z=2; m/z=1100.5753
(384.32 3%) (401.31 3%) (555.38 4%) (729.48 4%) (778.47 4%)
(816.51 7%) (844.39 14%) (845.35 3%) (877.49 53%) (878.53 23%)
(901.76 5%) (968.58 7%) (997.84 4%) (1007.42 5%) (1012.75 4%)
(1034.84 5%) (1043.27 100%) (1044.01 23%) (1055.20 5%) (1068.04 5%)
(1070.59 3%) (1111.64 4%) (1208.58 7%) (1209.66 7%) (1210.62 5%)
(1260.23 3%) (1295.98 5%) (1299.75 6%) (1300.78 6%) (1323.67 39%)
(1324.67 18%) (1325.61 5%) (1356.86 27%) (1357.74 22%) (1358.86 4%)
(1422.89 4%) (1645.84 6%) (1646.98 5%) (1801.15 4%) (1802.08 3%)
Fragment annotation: 401.31 is y3; 778.47 is y6; 877.49 is y7; 1299.75 is y11; 1356.86 is y12; 1645.84 is y14; 901.76 is y15²⁺; 1043.27 is y18²⁺; 555.38 is b5; 844.39 is b7; 1111.64 is b10; 1208.58 is b11; 1323.67 is b12; 1422.89 is b13; 384.32 is y3-NH3; 816.51 is a7; 845.35 is b7 13C; 878.53 is y7 13C; 1300.78 is y11 13C; 1324.67 is b12 13C; 1357.74 is y12 13C; 1646.98 is y14 13C
Match: DAVLRC(cam)EGPIPDVTFELLR
P(correct): 99%
Chemical formula: C97H158N26O30S
Error: +0.1 ppm
Share of listed intensity explained: 79%
Bond coverage: 10 of 18
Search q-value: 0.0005
Protein: Alpha-1B-glycoprotein (A1BG, P04217)
Protein positions: 418-436
Protein's organism: Homo sapiens
Measured neutral mass: 2199.136 Da

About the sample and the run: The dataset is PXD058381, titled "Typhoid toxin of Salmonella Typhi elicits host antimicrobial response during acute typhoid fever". Taxonomy: Homo sapiens. Plasma immunodepleted of 14 abundant proteins (MARS-14), acetone precipitated, S-Trap trypsin digestion; nanoLC (125 min gradient, C18) on Orbitrap Elite, label-free quantification with MaxQuant. Sample conditions: material: blood plasma, immunodepleted of 14 abundant proteins. Digestion was done with trypsin. Instrument: LTQ Orbitrap Elite; fragmentation: CID. Low-resolution MS/MS; allow 0.5 m/z on fragment masses.